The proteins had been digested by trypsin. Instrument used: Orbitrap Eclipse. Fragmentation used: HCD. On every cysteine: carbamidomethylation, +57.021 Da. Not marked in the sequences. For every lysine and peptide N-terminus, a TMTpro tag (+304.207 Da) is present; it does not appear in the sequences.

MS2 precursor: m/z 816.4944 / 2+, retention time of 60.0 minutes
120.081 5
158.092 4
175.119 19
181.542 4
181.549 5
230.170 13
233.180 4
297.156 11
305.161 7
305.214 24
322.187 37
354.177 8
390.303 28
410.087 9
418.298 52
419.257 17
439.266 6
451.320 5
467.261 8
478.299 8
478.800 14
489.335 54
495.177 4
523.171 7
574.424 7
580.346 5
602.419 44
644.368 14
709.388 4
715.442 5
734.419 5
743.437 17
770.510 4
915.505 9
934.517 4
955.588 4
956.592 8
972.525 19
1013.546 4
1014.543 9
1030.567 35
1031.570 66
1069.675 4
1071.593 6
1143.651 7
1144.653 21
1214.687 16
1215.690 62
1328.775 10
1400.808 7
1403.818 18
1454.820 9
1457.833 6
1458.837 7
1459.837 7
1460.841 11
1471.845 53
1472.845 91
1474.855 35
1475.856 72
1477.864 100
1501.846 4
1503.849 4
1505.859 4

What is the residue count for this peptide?
Number of residues: 12.

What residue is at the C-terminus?
R (arginine).

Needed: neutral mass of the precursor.
Neutral mass = 2 × (m/z − 1.00728) = 1630.974 Da.

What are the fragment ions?
120.081 -> imm. F | 158.092 -> y1-NH3 | 175.119 -> y1 | 297.156 -> internal PAQ | 305.161 -> y2-NH3 | 305.214 -> tag ion | 322.187 -> y2 | 354.177 -> internal PAQG | 390.303 -> a1 | 418.298 -> b1 | 467.261 -> y8^2 | 489.335 -> b2 | 574.424 -> a3 | 580.346 -> internal PAQGLI | 602.419 -> b3 | 734.419 -> y6 | 770.510 -> b5 | 915.505 -> y8-H2O | 955.588 -> b7 | 1013.546 -> y9-NH3 | 1030.567 -> y9 | 1143.651 -> y10 | 1214.687 -> y11

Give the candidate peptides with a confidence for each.
IALPAQGLIEFR - 0.99

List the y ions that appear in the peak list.
y1, y2, y6, y8, y9, y10 and y11.

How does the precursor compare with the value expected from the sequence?
The theoretical value, m/z 816.4938, yields a relative error of +0.7 ppm.